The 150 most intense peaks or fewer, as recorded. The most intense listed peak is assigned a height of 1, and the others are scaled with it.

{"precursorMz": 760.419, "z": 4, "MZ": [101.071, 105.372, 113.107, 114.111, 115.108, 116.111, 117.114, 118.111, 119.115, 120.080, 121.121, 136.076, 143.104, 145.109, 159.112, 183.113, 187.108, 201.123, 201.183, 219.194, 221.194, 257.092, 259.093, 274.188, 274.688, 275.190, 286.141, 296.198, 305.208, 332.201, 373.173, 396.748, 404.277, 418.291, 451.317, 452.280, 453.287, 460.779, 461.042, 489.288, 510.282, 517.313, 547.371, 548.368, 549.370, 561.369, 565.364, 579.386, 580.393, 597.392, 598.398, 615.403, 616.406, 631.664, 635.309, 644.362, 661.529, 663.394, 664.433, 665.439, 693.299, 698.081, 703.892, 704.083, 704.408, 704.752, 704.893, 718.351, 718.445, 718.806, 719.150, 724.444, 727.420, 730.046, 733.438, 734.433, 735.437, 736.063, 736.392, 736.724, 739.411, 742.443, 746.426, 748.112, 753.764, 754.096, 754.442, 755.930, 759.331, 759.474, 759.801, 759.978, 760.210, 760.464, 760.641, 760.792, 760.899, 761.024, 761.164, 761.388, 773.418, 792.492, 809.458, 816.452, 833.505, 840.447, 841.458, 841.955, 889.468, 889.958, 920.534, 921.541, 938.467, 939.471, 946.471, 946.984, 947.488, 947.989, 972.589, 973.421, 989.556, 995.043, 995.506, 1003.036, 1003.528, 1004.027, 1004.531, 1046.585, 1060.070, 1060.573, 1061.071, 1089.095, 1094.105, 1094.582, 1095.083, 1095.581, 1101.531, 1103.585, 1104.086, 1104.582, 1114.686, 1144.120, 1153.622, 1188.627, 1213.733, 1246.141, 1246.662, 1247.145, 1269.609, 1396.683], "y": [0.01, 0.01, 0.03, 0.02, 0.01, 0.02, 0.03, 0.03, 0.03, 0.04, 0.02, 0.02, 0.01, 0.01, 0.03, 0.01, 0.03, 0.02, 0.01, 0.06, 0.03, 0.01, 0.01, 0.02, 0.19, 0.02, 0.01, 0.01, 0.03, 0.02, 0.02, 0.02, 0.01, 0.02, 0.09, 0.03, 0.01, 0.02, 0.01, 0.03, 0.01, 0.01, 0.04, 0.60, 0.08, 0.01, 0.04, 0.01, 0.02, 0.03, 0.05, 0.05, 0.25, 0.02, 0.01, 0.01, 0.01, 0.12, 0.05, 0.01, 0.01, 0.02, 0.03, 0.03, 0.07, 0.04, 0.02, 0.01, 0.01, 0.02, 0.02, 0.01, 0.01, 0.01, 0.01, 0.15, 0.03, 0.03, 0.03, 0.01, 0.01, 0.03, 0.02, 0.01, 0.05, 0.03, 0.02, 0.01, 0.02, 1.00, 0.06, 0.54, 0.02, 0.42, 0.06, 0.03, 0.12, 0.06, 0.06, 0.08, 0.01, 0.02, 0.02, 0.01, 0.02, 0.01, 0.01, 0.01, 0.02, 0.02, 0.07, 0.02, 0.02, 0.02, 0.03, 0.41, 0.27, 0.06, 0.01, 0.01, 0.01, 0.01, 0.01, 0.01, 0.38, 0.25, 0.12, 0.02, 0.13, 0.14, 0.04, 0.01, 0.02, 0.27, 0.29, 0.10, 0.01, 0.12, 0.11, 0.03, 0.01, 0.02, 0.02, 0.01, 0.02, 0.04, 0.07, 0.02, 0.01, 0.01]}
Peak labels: immonium Q at 101.071; tag reporter at 113.107; tag reporter at 114.111; tag reporter at 115.108; tag reporter at 116.111; tag reporter at 117.114; tag reporter at 118.111; tag reporter at 119.115; tag reporter at 121.121; int SV-CO at 159.112; int LS-H2O at 183.113; int SV at 187.108; int LS at 201.123; y2^2+ at 274.688; y2^2+ isotope at 275.190; int VAD at 286.141; y3^2+ at 332.201; int SVAD at 373.173; y1 at 451.317; b1 at 452.280; b1 isotope at 453.287; y7^2+ at 517.313; y2 at 548.368; y2 isotope at 549.370; b2 at 565.364; y3 at 663.394; b3 at 664.433; b3 isotope at 665.439; y4 at 734.433; y4 isotope at 735.437; b4 at 792.492; b11^2+ at 809.458; y12^2+ at 816.452; y5 at 833.505; b12^2+ at 889.468; y6 at 920.534; y6 isotope at 921.541; b13-NH3^2+ at 938.467; b13^2+ at 946.984; b13^2+ isotope at 947.488; b13^2+ 2nd isotope at 947.989; b14^2+ at 1003.528; b14^2+ isotope at 1004.027; b14^2+ 2nd isotope at 1004.531; b15^2+ at 1060.070; b15^2+ isotope at 1060.573; b15^2+ 2nd isotope at 1061.071; b16-H2O^2+ at 1094.582; b16-H2O^2+ isotope at 1095.083; b16-H2O^2+ 2nd isotope at 1095.581; b16^2+ at 1103.585; b16^2+ isotope at 1104.086; b16^2+ 2nd isotope at 1104.582; b17-H2O^2+ at 1144.120; b18^2+ at 1188.627; b19^2+ at 1246.141
ID: (+304.21)-FLVQQ(+0.98)GC(+57.02)IRPLC(+57.02)DLLSVADPK(+304.21)
Estimated confidence: fairly high
Alternative assignments: none close
Elemental formula: C121[13C]14H224N34[15N]2O38S2
Theoretical neutral mass: 3037.6554 Da
Protein's organism: Phaeodactylum tricornutum
Precursor neutral mass: 3037.647 Da

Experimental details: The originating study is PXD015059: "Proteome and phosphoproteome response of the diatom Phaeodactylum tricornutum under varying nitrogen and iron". Source organism: Phaeodactylum tricornutum. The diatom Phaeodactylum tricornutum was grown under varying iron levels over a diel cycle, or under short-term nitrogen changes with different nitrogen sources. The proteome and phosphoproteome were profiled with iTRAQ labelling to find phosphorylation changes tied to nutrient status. Experimental condition: material: cells. Proteins were proteolysed with trypsin. The instrument in this experiment was LTQ Orbitrap Velos.